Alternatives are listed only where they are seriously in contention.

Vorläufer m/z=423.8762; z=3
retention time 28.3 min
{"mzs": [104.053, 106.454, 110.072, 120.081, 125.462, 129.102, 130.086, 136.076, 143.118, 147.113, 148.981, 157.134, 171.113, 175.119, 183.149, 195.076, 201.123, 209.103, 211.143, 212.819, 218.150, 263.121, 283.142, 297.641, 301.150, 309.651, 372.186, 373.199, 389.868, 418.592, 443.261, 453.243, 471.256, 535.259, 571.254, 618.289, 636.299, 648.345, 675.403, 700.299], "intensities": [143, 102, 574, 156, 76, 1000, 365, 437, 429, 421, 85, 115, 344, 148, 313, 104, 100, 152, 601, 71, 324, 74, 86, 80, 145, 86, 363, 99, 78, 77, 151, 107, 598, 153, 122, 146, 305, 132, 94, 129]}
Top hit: KGDAVVEM(ox)NYK
Certainty: confident, 99%
Modified residues: oxidation on M8
Chemical formula: C54H88N14O19S
Precursor mass error: -0.2 ppm
Bond coverage: 6 of 10
Observed mass: 1268.607 Da
Order taken from the database: K1-D3, M8-Y10
Peak annotations: 104.053 = immonium M | 129.102 = y1-H2O | 130.086 = y1-NH3 | 136.076 = immonium Y | 147.113 = y1 | 283.142 = b3-H2O | 301.150 = b3 | 372.186 = b4 | 443.261 = a5 | 453.243 = b5-H2O | 471.256 = b5 | 571.254 = y4 | 636.299 = y5-CH4SO | 700.299 = y5

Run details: Conditions of this sample: organism: human gut metagenome; material: feces. Protease used: trypsin. Data were collected on Q Exactive HF.